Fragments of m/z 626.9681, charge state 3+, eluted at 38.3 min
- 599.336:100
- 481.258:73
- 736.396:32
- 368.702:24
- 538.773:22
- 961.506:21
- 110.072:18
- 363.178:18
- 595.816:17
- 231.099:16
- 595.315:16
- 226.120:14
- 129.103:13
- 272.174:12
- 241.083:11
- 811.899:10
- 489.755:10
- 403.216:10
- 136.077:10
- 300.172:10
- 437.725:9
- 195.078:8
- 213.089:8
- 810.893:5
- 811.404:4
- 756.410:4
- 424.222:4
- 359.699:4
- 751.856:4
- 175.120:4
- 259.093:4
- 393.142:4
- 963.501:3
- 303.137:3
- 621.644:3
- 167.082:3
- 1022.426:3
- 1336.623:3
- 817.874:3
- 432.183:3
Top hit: [Acetyl]-KEETC[Carbamidomethyl]LDPQHPVMPR
Match confidence: high
Runners-up: none
Mods: acetylation on the N-terminus and carbamidomethylation on C5
Calculated mass: 1877.8764 Da
Precursor mass error: +3.2 ppm
Backbone bonds with an ion: 8 of 14
Source protein: Peptidoglycan recognition protein 3 (PGLYRP3, Q96LB9)
Residues: 161-175
Organism: Homo sapiens
Measured neutral mass: 1877.882 Da
Fragment matches: 599.336 (y5) | 481.258 (y8++) | 736.396 (y6) | 368.702 (y6++) | 538.773 (y9++) | 961.506 (y8) | 110.072 (Imm-H) | 363.178 (internal-PQH) | 595.816 (y10++ 13C) | 231.099 (internal-ET) | 595.315 (y10++) | 226.120 (internal-PQ) | 272.174 (y2) | 241.083 (internal-EE-H2O) | 403.216 (y3) | 300.172 (y5++) | 213.089 (internal-DP) | 424.222 (y7-NH3++) | 175.120 (y1) | 259.093 (internal-EE)

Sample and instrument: Material from Homo sapiens was analysed. Fragmentation used: HCD.